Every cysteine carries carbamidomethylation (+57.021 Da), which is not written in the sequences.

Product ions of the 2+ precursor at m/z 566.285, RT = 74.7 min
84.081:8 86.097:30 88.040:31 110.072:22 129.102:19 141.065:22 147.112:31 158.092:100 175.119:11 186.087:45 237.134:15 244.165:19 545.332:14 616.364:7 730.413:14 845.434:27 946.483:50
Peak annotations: y1 (147.112), y5 (545.332), y6 (616.364), y7 (730.413), y8 (845.434), y9 (946.483), b2 (186.087), y1-H2O (129.102), a2 (158.092), K-NH3 immonium (84.081), L/I immonium (86.097), D immonium (88.040)
Candidate sequences:
1. NATDNAGDLIK: secure
Modifications: none
Formula: C46H78N14O19
Theoretical neutral mass: 1130.5568 Da
Protein match: ATP synthase gamma chain (atpG, Q88BX3)
Protein positions: 248-258
Neutral mass: 1130.555 Da

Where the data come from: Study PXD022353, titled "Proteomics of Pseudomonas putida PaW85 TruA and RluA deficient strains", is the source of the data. The sample was taken from Pseudomonas putida KT2440. Peptides were generated by digestion with trypsin. The instrument in this experiment was LTQ Orbitrap XL.